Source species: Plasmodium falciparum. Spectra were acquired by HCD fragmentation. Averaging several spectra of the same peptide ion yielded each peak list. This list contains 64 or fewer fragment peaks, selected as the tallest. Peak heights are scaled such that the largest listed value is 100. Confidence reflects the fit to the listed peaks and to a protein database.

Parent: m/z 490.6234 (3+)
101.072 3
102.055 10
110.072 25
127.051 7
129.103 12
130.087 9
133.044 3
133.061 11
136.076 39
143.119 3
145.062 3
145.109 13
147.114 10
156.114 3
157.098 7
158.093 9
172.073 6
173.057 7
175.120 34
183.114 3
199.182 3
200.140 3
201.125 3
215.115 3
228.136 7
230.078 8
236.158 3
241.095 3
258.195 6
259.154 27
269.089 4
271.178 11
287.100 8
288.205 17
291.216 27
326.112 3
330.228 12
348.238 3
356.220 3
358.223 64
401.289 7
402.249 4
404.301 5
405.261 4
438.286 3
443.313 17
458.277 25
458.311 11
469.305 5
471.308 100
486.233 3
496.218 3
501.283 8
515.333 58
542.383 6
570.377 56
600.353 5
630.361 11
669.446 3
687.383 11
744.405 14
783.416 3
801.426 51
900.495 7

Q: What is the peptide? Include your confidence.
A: (itraq4)-NVLVVGGGDGGIIR
Posterior probability: 99%

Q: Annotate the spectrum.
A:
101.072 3 n/a
102.055 10 n/a
110.072 25 n/a
127.051 7 n/a
129.103 12 VG-CO internal
130.087 9 n/a
133.044 3 n/a
133.061 11 n/a
136.076 39 n/a
143.119 3 n/a
145.062 3 GD-CO internal
145.109 13 whole tag
147.114 10 n/a
156.114 3 n/a
157.098 7 VG internal
158.093 9 y1-NH3
172.073 6 GGG internal
173.057 7 GD internal
175.120 34 y1
183.114 3 n/a
199.182 3 n/a
200.140 3 n/a
201.125 3 n/a
215.115 3 n/a
228.136 7 GGI internal
230.078 8 GGD internal
236.158 3 n/a
241.095 3 n/a
258.195 6 n/a
259.154 27 b1
269.089 4 n/a
271.178 11 y2-NH3
287.100 8 GGGD internal
288.205 17 y2
291.216 27 n/a
326.112 3 n/a
330.228 12 a2
348.238 3 n/a
356.220 3 n/a
358.223 64 b2
401.289 7 y3
402.249 4 n/a
404.301 5 n/a
405.261 4 n/a
438.286 3 n/a
443.313 17 a3
458.277 25 n/a
458.311 11 y4
469.305 5 n/a
471.308 100 b3
486.233 3 n/a
496.218 3 n/a
501.283 8 n/a
515.333 58 y5
542.383 6 a4
570.377 56 b4
600.353 5 n/a
630.361 11 y6
669.446 3 b5
687.383 11 y7
744.405 14 y8
783.416 3 y9-H2O
801.426 51 y9
900.495 7 y10

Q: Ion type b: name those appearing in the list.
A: b1, b2, b3, b4 and b5.